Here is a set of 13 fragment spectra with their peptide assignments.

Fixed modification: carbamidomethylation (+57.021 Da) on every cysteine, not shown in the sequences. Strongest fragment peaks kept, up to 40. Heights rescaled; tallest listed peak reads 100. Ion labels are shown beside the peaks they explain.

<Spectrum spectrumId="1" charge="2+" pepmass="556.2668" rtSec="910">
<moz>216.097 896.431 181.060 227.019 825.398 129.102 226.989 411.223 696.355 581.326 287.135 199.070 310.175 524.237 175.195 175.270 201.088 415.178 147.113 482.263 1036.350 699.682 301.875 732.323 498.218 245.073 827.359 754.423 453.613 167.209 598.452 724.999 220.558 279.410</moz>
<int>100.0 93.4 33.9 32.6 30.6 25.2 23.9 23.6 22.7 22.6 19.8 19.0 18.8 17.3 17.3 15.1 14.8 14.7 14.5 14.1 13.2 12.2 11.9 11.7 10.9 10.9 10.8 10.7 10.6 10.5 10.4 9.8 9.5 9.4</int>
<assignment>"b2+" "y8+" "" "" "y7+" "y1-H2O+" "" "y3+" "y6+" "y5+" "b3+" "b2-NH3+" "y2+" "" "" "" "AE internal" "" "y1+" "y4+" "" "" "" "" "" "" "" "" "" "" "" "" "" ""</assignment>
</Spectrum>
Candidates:
* SQAEDVATYK - firm
Matched intensity: 58%; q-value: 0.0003; From protein: Histone acetyltransferase KAT2A (KAT2A, Q92830); Protein positions: 280-289; Organism: Homo sapiens

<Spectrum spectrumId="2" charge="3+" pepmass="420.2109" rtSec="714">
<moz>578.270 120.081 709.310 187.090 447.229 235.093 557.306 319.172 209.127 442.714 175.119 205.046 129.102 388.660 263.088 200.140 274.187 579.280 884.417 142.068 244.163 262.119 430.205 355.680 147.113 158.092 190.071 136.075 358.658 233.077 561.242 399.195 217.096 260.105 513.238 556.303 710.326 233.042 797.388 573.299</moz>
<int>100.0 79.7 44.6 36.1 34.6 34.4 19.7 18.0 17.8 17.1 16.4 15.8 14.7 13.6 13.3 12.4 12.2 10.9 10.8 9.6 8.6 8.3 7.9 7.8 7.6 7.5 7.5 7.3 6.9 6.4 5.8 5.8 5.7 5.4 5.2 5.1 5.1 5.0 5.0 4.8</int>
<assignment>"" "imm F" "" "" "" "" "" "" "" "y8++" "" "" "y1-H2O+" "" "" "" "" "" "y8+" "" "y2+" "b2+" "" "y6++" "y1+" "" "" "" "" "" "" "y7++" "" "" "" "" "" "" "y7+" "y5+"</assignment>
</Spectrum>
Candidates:
* FNISSHNQSPK - firm
Matched intensity: 26%; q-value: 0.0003; From protein: Anaphase-promoting complex subunit 1 (ANAPC1, Q9H1A4); Protein positions: 369-379; Organism: Homo sapiens

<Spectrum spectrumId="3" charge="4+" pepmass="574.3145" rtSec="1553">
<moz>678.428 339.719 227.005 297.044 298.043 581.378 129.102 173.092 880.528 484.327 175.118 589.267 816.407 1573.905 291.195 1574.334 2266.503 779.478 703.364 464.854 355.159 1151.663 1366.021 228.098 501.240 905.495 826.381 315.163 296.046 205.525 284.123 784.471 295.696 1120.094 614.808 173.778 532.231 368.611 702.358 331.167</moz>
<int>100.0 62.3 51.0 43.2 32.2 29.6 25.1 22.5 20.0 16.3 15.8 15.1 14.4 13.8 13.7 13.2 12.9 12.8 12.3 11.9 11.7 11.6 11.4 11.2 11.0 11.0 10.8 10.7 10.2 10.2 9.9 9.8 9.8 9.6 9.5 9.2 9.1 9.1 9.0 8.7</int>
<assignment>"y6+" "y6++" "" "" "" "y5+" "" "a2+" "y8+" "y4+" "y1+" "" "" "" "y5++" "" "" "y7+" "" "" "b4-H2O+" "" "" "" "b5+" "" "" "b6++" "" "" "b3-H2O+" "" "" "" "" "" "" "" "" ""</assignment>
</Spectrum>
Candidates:
* EATAQKPTGSVGSTVTTPPPLVR - good
Matched intensity: 45%; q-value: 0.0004; From protein: Transcriptional repressor p66-alpha (GATAD2A, Q86YP4); Protein positions: 173-195; Organism: Homo sapiens

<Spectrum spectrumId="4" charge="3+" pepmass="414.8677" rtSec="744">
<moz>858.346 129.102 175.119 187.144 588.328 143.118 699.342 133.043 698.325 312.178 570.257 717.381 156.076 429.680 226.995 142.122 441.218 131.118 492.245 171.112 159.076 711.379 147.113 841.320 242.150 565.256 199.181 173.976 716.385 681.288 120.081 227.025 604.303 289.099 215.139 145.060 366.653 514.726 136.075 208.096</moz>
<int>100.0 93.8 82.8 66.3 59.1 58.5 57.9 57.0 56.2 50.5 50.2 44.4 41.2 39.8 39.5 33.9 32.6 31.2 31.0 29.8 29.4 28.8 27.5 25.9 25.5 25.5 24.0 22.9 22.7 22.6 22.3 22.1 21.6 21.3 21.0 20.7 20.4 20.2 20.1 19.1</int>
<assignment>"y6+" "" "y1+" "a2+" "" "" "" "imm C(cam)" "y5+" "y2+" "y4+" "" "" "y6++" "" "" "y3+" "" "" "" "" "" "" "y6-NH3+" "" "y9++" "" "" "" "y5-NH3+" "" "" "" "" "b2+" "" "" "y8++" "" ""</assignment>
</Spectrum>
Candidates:
* ITGLCQEEHR - firm
Matched intensity: 43%; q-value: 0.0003; From protein: Large ribosomal subunit protein mL66 (MRPS18A, Q9NVS2); Protein positions: 104-113; Organism: Homo sapiens

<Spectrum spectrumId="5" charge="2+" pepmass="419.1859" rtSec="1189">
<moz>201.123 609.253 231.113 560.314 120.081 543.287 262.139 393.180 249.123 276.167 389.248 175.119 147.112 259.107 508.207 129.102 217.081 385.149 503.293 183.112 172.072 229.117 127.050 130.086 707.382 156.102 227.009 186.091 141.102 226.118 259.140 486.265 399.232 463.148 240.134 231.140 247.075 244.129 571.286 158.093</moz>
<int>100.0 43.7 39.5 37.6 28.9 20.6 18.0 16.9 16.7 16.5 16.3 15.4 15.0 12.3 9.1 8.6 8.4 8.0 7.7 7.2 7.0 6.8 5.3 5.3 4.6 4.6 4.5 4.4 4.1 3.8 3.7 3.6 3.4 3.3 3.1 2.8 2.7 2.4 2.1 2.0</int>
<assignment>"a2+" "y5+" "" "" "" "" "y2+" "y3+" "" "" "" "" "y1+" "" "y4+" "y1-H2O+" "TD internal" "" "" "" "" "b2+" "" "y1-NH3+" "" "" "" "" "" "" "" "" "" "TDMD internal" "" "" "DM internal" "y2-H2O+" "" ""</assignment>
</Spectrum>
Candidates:
* DLTDMDK - firm
Matched intensity: 46%; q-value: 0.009; From protein: Cell division cycle protein 27 homolog (CDC27, P30260); Protein positions: 558-564; Organism: Homo sapiens

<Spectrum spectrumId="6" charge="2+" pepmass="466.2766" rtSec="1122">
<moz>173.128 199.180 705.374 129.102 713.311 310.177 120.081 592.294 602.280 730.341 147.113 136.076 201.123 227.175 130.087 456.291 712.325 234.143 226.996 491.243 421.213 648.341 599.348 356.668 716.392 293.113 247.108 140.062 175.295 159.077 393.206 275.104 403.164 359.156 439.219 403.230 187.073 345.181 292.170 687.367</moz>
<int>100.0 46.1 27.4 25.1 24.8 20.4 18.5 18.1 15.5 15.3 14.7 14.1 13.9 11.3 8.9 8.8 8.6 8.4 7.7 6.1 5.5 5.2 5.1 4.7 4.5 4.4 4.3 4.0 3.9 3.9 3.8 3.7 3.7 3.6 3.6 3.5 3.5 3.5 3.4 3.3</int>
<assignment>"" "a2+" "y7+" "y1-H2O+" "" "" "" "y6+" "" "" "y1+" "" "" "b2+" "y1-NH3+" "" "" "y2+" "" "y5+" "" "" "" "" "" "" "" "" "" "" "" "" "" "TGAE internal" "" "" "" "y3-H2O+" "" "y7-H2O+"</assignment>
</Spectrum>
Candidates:
* LILTGAESK - firm
Matched intensity: 36%; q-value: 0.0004; From protein: Anaphase-promoting complex subunit 5 (ANAPC5, Q9UJX4); Protein positions: 281-289; Organism: Homo sapiens

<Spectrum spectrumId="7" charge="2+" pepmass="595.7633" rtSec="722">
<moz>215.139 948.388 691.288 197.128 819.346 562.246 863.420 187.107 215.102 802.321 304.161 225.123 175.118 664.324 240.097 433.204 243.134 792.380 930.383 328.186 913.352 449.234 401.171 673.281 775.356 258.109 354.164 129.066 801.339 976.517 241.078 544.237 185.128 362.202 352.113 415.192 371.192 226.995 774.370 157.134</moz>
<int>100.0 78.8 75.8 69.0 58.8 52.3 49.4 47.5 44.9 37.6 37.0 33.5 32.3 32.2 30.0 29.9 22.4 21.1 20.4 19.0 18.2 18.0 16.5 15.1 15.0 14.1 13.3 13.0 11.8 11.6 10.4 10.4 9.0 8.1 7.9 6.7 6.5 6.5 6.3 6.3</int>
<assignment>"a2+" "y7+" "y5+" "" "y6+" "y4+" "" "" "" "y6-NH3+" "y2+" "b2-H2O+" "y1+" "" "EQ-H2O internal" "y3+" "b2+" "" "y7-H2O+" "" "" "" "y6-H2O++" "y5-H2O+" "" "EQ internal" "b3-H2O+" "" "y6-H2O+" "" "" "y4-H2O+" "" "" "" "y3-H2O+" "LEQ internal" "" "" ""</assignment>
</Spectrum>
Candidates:
* ELEQEEEER - firm
Matched intensity: 63%; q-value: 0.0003

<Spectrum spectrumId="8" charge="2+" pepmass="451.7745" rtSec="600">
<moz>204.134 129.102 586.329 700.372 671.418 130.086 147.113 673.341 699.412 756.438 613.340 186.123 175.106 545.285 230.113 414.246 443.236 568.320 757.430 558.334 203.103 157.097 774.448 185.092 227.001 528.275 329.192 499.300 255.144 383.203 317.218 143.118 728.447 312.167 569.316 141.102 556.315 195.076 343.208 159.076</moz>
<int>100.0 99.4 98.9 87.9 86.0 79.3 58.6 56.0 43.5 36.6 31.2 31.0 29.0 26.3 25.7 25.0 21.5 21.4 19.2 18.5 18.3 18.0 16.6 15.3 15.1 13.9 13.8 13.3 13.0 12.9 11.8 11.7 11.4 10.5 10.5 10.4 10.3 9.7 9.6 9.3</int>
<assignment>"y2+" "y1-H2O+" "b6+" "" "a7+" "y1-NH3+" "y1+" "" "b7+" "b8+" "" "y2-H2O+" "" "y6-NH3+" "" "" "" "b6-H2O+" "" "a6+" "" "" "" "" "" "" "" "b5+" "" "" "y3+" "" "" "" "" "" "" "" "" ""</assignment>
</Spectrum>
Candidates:
* RALGTSIGK - firm
Matched intensity: 58%; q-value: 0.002; From protein: Crooked neck-like protein 1 (CRNKL1, Q9BZJ0); Protein positions: 594-602; Organism: Homo sapiens

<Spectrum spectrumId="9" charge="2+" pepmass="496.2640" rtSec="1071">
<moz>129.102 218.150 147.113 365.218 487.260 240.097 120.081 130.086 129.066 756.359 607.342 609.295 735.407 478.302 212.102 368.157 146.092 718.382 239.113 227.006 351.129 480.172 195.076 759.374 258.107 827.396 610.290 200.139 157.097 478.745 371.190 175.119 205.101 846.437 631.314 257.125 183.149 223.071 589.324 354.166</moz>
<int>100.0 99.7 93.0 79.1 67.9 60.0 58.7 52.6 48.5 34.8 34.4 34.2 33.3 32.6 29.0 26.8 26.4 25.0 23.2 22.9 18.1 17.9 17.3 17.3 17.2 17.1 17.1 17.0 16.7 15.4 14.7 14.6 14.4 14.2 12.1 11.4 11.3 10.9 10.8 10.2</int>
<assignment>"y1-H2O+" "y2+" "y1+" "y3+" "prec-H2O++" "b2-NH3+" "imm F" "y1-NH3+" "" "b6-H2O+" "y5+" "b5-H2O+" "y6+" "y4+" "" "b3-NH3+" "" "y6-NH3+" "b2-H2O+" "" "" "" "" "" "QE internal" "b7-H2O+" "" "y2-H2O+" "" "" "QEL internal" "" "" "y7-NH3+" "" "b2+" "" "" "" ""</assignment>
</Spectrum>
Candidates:
* QQQELFAK - firm
Matched intensity: 74%; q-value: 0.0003; From protein: Protein Dr1 (DR1, Q01658); Protein positions: 121-128; Organism: Homo sapiens

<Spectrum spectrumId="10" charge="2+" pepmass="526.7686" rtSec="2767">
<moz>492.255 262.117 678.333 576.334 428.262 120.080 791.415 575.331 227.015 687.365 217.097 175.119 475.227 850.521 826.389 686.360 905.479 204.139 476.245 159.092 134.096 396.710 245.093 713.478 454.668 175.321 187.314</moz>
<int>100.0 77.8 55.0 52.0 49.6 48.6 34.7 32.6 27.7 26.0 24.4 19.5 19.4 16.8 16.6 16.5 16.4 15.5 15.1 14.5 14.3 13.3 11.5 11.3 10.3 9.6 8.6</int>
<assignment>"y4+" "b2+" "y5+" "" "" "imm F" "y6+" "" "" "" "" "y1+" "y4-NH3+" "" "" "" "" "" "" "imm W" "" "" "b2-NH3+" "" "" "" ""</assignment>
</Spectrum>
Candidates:
* FNIWPGYR - firm
Matched intensity: 50%; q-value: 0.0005; From protein: BUD13 homolog (BUD13, Q9BRD0); Protein positions: 576-583; Organism: Homo sapiens

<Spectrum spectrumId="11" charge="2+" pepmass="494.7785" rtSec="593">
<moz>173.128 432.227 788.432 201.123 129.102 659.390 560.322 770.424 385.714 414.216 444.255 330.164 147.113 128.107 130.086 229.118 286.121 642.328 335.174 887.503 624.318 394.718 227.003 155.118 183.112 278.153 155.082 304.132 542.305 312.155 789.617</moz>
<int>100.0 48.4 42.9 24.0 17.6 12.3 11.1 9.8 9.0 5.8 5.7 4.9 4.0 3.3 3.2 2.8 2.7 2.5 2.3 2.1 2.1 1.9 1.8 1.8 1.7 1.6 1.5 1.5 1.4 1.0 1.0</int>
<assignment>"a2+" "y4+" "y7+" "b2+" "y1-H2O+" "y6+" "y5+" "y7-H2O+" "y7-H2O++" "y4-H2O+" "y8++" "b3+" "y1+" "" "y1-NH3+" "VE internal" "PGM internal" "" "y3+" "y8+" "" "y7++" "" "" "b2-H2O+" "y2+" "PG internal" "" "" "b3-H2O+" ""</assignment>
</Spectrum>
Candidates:
* TVEVKPGMK - firm
Matched intensity: 95%; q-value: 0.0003

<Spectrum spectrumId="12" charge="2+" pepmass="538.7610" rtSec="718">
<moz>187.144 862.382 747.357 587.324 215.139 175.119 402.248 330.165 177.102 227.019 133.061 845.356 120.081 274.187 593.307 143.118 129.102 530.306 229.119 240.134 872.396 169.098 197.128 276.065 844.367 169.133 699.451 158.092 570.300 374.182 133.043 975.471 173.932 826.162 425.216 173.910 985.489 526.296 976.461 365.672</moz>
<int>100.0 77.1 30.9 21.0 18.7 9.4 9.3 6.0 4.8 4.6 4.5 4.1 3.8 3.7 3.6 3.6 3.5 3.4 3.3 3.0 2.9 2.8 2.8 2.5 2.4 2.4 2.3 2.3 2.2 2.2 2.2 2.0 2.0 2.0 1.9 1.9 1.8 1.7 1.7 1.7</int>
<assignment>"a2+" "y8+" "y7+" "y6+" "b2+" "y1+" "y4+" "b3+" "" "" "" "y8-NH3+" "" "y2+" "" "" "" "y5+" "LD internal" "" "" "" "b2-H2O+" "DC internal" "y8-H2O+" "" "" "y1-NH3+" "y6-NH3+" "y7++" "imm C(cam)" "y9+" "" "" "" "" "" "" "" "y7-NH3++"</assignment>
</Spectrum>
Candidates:
* TLDCGQGAVR - firm
Matched intensity: 85%; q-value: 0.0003; From protein: WD repeat domain-containing protein 83 (WDR83, Q9BRX9); Protein positions: 20-29; Organism: Homo sapiens

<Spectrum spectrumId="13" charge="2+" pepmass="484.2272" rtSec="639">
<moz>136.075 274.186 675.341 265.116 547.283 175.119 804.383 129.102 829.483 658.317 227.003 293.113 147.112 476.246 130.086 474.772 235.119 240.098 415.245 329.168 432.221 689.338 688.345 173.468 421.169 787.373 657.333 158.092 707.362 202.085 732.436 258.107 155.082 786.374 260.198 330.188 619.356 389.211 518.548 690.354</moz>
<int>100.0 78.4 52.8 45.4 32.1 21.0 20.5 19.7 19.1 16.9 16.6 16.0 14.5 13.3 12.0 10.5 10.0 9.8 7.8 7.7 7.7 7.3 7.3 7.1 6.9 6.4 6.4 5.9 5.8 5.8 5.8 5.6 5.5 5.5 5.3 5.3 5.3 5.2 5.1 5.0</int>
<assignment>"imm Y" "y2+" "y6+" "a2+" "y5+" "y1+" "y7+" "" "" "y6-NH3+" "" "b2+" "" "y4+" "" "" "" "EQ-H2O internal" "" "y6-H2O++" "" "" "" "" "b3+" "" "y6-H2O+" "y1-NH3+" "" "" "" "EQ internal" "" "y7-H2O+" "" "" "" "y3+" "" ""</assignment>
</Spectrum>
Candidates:
* YEQASDVR - firm
Matched intensity: 70%; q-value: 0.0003; From protein: Transcription initiation factor TFIID subunit 4 (TAF4, O00268); Protein positions: 934-941; Organism: Homo sapiens

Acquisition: Sample organism: Homo sapiens. Conditions of this sample: treatment: bait: KAT6A-P300 fusion. Digest: trypsin. Acquired on Orbitrap Exploris 480 with HCD.